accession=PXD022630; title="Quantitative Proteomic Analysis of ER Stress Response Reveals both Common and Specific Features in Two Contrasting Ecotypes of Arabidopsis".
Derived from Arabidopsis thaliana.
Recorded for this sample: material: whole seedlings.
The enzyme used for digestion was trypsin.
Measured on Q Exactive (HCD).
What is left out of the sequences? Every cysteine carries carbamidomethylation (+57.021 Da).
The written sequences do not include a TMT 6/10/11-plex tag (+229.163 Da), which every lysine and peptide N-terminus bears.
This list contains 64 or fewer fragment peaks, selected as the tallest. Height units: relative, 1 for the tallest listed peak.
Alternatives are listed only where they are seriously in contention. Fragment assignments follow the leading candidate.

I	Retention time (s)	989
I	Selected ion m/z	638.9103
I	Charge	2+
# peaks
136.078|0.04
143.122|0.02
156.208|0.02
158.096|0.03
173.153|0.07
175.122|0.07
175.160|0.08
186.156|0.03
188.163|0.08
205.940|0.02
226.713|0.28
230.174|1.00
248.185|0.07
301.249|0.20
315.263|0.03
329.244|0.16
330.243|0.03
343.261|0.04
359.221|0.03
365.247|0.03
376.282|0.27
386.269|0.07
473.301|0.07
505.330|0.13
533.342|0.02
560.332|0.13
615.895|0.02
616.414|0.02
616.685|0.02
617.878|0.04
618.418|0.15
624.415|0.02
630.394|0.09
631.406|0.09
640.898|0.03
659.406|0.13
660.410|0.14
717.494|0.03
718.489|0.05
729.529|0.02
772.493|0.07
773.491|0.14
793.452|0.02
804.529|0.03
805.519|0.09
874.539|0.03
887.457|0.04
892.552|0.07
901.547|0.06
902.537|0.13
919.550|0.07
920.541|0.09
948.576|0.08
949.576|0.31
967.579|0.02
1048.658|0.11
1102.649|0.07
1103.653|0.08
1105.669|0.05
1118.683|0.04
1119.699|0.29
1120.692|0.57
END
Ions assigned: {"376.282": "y1 +K", "505.330": "y2 +E", "618.418": "y3 +I", "717.494": "y4 +V", "804.529": "y5 +S", "948.576": "y7 +GS", "329.244": "b1 +V", "386.269": "b2 +G", "473.301": "b3 +S", "560.332": "b4 +S", "659.406": "b5 +V", "772.493": "b6 +I", "901.547": "b7 +E", "874.539": "y6-NH3", "301.249": "a1", "631.406": "a5", "630.394": "precursor-NH3 2+", "230.174": "intact tag", "330.243": "b1 isotope"}
What it could be:
- VGSSVIEK - confident
Molecular formula: C51[13C]8H103N11[15N]2O17
Monoisotopic mass: 1275.7804 Da
Error: +20.1 ppm
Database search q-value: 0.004
Observed mass: 1275.806 Da
Order taken from the database: none